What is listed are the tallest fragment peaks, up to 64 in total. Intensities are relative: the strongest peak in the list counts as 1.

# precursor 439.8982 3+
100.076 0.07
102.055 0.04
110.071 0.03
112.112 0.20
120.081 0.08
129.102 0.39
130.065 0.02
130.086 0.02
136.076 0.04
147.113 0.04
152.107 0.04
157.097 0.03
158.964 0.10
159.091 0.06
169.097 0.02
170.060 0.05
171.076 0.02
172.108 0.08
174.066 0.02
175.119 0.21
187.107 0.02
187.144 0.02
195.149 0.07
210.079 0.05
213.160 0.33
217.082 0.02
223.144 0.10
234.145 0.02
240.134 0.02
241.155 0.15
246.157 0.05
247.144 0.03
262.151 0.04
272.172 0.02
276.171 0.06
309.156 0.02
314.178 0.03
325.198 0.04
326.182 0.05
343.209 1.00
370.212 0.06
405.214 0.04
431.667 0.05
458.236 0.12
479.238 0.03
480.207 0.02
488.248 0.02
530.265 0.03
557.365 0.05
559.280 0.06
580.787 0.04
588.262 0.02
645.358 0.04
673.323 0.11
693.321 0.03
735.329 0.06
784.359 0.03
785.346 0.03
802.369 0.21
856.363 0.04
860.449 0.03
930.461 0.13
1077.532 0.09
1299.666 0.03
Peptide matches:
#1 (+26)-LTFKENTDPAR 0.85
#2 another sequence or form 0.15
Mods: an acetaldehyde adduct on the N-terminus
Error: +0.2 ppm
Bond coverage: 9 of 10
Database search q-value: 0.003
Protein: Putative Surface associated S-layer protein (NCAV_0187, A0A2K5AP30)
Taxon: Candidatus Nitrosocaldus
Residues whose order the peaks leave open: L1-T2
Assigned peaks: y1 175.119; y2 246.157; y3 343.209; y3^2 172.108; y4 458.236; y5 559.280; y6 673.323; y7 802.369; y8 930.461; y9 1077.532; b2 241.155; b5 645.358; b7 860.449; b8^2 488.248; y3-18 325.198; y3-17 326.182; y7-18 784.359; y7-17 785.346; y9-18^2 530.265; y10-18^2 580.787; b2-18 223.144; b3-18 370.212; b5-18^2 314.178; b8-18^2 479.238; a1 112.112; a2 213.160; int. PA 169.097; int. TD 217.082; int. FK 276.171; int. FKE 405.214; immonium E 102.055; immonium F 120.081

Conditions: The material is from Candidatus Nitrosocaldus cavascurensis. Conditions of this sample: material: cell membrane fraction; medium: freshwater medium with 1 mM ammonium chloride and 1 mM pyruvate; setting: bioreactor batch culture at 68 °C, pH 7.0; extract: n-dodecyl-beta-D-maltoside solubilized membrane proteins, blue-native PAGE gel bands. Digest: trypsin. MS used: Q Exactive HF. Note that fragments of known charge are reported as if singly charged.